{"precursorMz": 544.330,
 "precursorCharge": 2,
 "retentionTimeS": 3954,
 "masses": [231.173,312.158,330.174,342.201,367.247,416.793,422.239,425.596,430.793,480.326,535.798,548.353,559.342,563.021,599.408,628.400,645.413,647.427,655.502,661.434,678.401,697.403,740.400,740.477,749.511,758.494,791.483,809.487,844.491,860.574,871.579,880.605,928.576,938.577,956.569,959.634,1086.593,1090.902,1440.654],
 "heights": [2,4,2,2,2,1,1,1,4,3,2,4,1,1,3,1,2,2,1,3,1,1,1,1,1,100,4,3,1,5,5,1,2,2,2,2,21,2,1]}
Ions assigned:
548.353  y_4
661.434  y_5
758.494  y_6
871.579  y_7
330.174  b_3
809.487  b_7
956.569  b_8
312.158  b_3-H2O
678.401  b_6-H2O
791.483  b_7-H2O
938.577  b_8-H2O
928.576  a_8
535.798  precursor-NH3^2
367.247  int. PIR
480.326  int. IPIR
Top candidate: ESIPIRLFL 0.99
Mods: none
Elemental formula: C52H86N12O13
Theoretical neutral mass: 1086.6437 Da
Share of listed intensity explained: 70%
Measured neutral mass: 1086.645 Da
Residues the ladder does not order: E1-S2, R6-L7

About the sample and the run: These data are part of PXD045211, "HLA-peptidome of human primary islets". Biological source: Homo sapiens. The sample: material: pancreatic islets; clinical group: non-diabetic donor; treatment: none (untreated); extract: HLA class I-bound peptides (W6/32 immunoprecipitation). Enzyme field: none; sample not digested. The mass spectrometer used for acquisition was timsTOF SCP.